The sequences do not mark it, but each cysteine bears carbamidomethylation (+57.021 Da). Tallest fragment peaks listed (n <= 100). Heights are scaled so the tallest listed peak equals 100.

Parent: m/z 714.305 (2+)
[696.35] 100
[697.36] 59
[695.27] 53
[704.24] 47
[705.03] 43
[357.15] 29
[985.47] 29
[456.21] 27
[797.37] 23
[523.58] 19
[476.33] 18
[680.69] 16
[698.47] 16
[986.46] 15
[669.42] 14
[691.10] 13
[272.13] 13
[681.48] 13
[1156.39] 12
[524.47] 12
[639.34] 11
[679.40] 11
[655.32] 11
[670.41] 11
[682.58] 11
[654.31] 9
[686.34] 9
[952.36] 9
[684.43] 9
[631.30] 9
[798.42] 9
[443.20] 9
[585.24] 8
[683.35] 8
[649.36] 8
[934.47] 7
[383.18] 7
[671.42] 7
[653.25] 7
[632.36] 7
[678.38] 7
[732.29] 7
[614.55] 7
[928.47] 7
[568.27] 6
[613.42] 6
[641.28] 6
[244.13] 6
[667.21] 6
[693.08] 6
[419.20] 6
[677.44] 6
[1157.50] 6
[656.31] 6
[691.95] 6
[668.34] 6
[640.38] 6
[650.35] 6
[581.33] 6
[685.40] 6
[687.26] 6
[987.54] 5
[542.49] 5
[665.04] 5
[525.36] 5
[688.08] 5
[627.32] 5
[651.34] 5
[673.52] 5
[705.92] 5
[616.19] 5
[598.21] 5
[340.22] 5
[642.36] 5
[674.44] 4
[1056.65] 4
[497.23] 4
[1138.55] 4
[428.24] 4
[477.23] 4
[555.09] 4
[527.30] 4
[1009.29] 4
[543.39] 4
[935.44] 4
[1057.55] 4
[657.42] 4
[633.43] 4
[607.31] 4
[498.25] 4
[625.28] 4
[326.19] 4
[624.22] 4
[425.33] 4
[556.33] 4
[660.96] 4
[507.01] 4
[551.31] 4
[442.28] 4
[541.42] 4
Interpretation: GAS[Formyl]QAGMTGYGM[Oxidation]PR
ID confidence: uncertain
Not ruled out: [Formyl]-GASQAGMTGYGM[Oxidation]PR (outside chance)
The doubt is over which residue is modified.
Matched peaks for the first candidate:
696.35: y6
697.36: y6 iso1
985.47: y9
797.37: y7
476.33: y4
986.46: y9 iso1
272.13: y2
1156.39: b12
639.34: y5
679.40: y6-NH3
952.36: b10
631.30: b7
798.42: y7 iso1
443.20: b5
934.47: b10-H2O
678.38: y6-H2O
732.29: b8
928.47: y8
244.13: b3
419.20: y3
1157.50: b12 iso1
640.38: y5 iso1
1138.55: b12-H2O
477.23: y4 iso1

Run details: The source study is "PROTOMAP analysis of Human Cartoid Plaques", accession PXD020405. The sample derives from Homo sapiens. Protein digestion was performed with trypsin. Peptides were fragmented with CID. Low-resolution MS/MS; allow 0.5 m/z on fragment masses.